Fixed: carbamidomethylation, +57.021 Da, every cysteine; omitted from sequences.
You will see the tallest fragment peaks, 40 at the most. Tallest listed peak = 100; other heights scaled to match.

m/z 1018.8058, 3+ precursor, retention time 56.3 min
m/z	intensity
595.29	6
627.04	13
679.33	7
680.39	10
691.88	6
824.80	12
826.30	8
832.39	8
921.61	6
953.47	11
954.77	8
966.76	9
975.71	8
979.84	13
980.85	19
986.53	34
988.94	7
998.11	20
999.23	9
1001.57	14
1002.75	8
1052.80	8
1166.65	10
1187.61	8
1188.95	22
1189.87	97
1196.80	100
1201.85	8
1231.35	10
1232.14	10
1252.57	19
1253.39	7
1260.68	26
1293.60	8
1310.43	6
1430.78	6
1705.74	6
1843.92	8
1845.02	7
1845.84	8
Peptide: none found
Precursor neutral mass: 3053.396 Da

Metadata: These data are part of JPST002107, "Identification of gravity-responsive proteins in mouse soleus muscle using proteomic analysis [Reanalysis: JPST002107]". The analysed material came from Mus musculus. Experimental condition: strain: C57BL/6J; material: soleus muscle; treatment: hypergravity. Enzymatic digestion was performed using trypsin. The data come from LTQ Orbitrap Elite. Fragments were measured at unit resolution, so match them within 0.5 m/z.